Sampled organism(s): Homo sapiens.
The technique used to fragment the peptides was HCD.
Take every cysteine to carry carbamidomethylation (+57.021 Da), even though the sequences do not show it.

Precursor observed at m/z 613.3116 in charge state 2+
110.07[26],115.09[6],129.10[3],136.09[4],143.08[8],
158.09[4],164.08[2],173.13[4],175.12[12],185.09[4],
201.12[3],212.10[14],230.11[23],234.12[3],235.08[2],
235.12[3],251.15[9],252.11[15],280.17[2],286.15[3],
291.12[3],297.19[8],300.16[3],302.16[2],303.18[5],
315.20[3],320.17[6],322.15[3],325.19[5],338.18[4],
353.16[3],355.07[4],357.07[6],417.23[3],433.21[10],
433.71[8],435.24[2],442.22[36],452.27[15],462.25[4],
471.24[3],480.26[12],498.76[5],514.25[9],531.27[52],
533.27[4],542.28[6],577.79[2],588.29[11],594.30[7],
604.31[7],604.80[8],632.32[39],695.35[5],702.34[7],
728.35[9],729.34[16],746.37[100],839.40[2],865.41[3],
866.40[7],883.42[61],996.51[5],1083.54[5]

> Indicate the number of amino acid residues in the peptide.
It contains 12 residues.

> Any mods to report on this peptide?
Nope.

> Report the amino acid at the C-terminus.
It is arginine (R).

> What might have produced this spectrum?
AASLHNTPMGAR - 0.99

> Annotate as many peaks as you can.
110.07 is imm. H, 115.09 is a2, 143.08 is b2, 158.09 is y1-NH3, 173.13 is internal-SL-CO, 175.12 is y1, 201.12 is internal-SL, 212.10 is b3-H2O, 230.11 is b3, 251.15 is internal-LH, 252.11 is internal-HN, 286.15 is y3-NH3, 303.18 is y3, 320.17 is internal-SLH-H2O, 325.19 is b4-H2O, 338.18 is internal-SLH, 353.16 is internal-HNT, 433.21 is y8-H2O 2+, 433.71 is y8-NH3 2+, 442.22 is y8 2+, 452.27 is a5, 462.25 is b5-H2O, 480.26 is b5, 498.76 is y9 2+, 514.25 is y5-NH3, 531.27 is y5, 533.27 is y10-H2O 2+, 542.28 is y10 2+, 577.79 is y11 2+, 594.30 is b6, 604.31 is precursor-H2O 2+, 604.80 is precursor-NH3 2+, 632.32 is y6, 695.35 is b7, 728.35 is y7-H2O, 729.34 is y7-NH3, 746.37 is y7, 865.41 is y8-H2O, 866.40 is y8-NH3, 883.42 is y8, 996.51 is y9, 1083.54 is y10